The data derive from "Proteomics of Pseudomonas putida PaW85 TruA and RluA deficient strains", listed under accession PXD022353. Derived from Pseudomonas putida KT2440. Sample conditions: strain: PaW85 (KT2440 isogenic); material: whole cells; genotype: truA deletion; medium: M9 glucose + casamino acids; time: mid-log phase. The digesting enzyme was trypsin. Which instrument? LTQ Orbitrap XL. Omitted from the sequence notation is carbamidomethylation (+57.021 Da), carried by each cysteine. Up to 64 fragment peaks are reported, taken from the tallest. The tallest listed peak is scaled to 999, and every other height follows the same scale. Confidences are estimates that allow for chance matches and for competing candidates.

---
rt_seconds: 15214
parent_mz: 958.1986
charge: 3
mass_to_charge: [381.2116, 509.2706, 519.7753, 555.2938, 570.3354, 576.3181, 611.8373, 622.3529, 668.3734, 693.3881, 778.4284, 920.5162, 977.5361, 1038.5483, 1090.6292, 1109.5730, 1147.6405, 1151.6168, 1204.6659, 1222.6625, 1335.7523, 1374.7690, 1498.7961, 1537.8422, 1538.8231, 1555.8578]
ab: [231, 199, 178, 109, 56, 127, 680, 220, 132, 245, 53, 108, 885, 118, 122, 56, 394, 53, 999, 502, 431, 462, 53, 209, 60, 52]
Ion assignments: 381.2116 = y3, 509.2706 = y4, 622.3529 = y5, 693.3881 = y6, 920.5162 = y8, 977.5361 = y9, 1090.6292 = y10, 1147.6405 = y11, 1204.6659 = y12, 1374.7690 = y14, 1537.8422 = y15, 570.3354 = b5, 1038.5483 = b9, 519.7753 = b9^2, 1151.6168 = b10, 576.3181 = b10^2, 1222.6625 = b11, 611.8373 = b11^2, 1335.7523 = b12, 668.3734 = b12^2, 1498.7961 = b13, 778.4284 = b14^2, 1538.8231 = b14-NH3
Assignment: ISNVRPGQWIAIYGLGGLGNLALQYAK (prob. 0.99)
Modifications: none
Formula: C133H210N36O35
Calculated monoisotopic mass: 2871.5759 Da
Precursor mass error: -0.7 ppm
Share of listed intensity explained: 97%
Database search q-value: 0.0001
Observed mass: 2871.574 Da
Stretches of unproven order: I1-R5, P6-W9, N20-L21, Y25-K27